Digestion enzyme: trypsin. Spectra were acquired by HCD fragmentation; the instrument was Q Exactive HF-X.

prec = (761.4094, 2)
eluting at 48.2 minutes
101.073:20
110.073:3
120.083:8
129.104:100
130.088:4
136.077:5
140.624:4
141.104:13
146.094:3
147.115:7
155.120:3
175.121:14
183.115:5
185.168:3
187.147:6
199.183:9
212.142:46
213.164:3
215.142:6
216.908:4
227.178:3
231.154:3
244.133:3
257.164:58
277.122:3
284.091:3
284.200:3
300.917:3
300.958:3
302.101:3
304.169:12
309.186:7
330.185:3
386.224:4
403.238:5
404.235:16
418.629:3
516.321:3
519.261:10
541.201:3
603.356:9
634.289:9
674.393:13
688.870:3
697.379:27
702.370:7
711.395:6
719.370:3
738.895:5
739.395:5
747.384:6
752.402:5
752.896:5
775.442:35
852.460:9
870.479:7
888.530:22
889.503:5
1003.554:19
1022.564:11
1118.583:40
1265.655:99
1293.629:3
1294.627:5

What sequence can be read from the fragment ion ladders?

The neutral mass calculated from the precursor m/z 761.4094 and charge 2+ is 1520.804 Da.

y series read C-terminus first; origin at water plus a proton (19.018):
y1 175.121: +156.103 = R
y2 304.169: +129.048 = E
y3 403.238: +99.069 = V
y4 516.321: +113.083 = L/I
y5 603.356: +87.035 = S
y6 674.393: +71.037 = A
y7 775.442: +101.049 = T
y8 888.530: +113.088 = L/I
y9 1003.554: +115.024 = D
y10 1118.583: +115.029 = D
y11 1265.655: +147.072 = F
How far from the last y ion to MH+? 256.16 = perhaps K + Q (order unknown)

The b series goes from the N-terminus, and its starting value is a proton (1.007):
b2 257.164: +256.157 = perhaps K + Q (order unknown)
b3 404.235: +147.071 = F
b4 519.261: +115.026 = D
b5 634.289: +115.028 = D
b6 747.384: +113.095 = L/I

Together the steps give {256.157}FDDLTASLVER, with each open stretch written as its mass. Any L could be I.

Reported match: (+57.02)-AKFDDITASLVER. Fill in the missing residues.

256.157 Da is (+57.02)-AK, whose residues add up to 256.154.
The peptide's calculated mass is 1520.783 Da.

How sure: fairly confident, 85%
Assignments:
| m/z | ion |
|---|---|
| 1265.66 | y11 |
| 257.16 | b2 |
| 1118.58 | y10 |
| 775.44 | y7 |
| 697.38 | y12++ |
| 888.53 | y8 |
| 101.07 | a1 |
| 1003.55 | y9 |
| 404.24 | b3 |
| 175.12 | y1 |
| 674.39 | y6 |
| 304.17 | y2 |
| 519.26 | b4 |
| 634.29 | b5 |
| 603.36 | y5 |
| 120.08 | imm F |
| 187.15 | internal-IT-CO |
| 215.14 | internal-IT |
| 747.38 | b6 |
| 752.90 | precursor-NH3++ |
| 403.24 | y3 |
| 752.40 | precursor-H2O++ |
| 386.22 | b3-H2O |
| 516.32 | y4 |
| 688.87 | y12-NH3++ |
| 213.16 | internal-LV |
| 185.17 | internal-LV-CO |